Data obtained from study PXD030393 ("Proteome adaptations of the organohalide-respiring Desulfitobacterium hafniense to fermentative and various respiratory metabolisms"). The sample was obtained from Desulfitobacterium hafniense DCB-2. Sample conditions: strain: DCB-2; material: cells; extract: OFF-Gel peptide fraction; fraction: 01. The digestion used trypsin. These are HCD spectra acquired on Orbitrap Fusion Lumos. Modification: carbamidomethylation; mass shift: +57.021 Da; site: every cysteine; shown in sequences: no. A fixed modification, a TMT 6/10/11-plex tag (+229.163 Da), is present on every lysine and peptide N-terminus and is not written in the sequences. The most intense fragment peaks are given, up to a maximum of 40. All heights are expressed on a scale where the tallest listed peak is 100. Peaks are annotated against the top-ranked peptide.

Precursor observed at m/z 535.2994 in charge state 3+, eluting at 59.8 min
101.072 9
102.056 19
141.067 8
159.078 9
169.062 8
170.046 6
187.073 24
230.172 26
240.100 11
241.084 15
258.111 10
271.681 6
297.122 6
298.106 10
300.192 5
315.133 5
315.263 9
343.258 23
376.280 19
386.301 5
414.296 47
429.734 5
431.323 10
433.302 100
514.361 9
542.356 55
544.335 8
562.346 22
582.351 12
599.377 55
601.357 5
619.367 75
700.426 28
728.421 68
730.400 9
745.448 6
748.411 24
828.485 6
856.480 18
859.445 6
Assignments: 101.07 -> imm Q, 102.06 -> imm E, 159.08 -> int(GE-CO), 169.06 -> int(GE-H2O), 187.07 -> int(GE), 230.17 -> intact tag, 240.10 -> int(EQ-H2O), 258.11 -> int(EQ), 297.12 -> int(QGE-H2O), 315.13 -> int(QGE), 315.26 -> a1, 343.26 -> b1, 376.28 -> y1, 386.30 -> a2, 414.30 -> b2, 429.73 -> y6-H2O++, 433.30 -> y2, 514.36 -> a3, 542.36 -> b3, 544.34 -> y3-H2O, 562.35 -> y3, 582.35 -> b4-NH3, 599.38 -> b4, 601.36 -> y4-H2O, 619.37 -> y4, 700.43 -> a5, 728.42 -> b5, 730.40 -> y5-H2O, 748.41 -> y5, 828.49 -> a6, 856.48 -> b6, 859.45 -> y6-NH3
Peptide call: LAQGEQEGEGK (near certain)
Molecular formula: C62[13C]8H116N16[15N]2O24
Theoretical neutral mass: 1602.8619 Da
Error: +9.0 ppm
Species: Desulfitobacterium hafniense
Observed mass: 1602.876 Da